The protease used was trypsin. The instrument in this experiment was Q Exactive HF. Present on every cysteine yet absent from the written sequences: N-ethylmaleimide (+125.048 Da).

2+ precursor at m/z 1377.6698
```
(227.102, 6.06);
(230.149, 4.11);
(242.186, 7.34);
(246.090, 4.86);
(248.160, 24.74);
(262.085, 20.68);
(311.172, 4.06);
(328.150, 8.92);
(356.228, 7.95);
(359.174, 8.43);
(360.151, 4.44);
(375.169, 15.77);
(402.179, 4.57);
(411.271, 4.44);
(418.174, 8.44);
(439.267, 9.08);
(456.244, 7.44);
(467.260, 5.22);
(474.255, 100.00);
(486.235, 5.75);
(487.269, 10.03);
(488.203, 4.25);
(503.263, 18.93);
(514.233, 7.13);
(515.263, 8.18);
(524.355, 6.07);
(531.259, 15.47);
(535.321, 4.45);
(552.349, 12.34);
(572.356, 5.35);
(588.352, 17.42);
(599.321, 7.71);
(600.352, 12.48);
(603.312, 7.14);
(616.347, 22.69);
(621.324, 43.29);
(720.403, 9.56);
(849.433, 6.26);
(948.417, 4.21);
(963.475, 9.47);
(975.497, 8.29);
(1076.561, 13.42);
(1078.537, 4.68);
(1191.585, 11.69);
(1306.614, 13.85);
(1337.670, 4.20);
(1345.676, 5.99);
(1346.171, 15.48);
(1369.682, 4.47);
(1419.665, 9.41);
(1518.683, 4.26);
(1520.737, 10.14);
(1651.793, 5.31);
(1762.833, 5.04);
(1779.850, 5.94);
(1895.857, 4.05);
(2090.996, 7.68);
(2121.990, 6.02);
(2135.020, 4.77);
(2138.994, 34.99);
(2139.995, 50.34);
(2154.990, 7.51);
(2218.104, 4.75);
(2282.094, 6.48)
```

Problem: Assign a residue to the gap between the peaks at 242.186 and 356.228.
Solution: The peaks are 114.042 apart, matching asparagine (N) with residue mass 114.043.

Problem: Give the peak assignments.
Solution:
m/z 227.102: internal PE
m/z 230.149: y2-H2O
m/z 242.186: b2
m/z 248.160: y2
m/z 262.085: internal NM(ox)
m/z 328.150: internal PET
m/z 356.228: b3
m/z 375.169: internal NM(ox)I
m/z 439.267: b4-CH4SO
m/z 456.244: y4-H2O
m/z 474.255: y4
m/z 486.235: b4-NH3
m/z 503.263: b4
m/z 552.349: b5-CH4SO
m/z 588.352: a5
m/z 599.321: b5-NH3
m/z 603.312: y5-H2O
m/z 616.347: b5
m/z 621.324: y5
m/z 849.433: y7
m/z 963.475: y8
m/z 975.497: b8
m/z 1076.561: y9
m/z 1191.585: y10
m/z 1306.614: y11
m/z 1345.676: parent-CH4SO^2
m/z 1346.171: parent-CH4SO^2 M+1
m/z 1520.737: y13
m/z 1651.793: y14
m/z 1779.850: y15
m/z 2138.994: y18
m/z 2139.995: y18 M+1

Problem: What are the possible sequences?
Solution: IKNM(ox)IPFDQMTIDDLNEVFPETK, 99%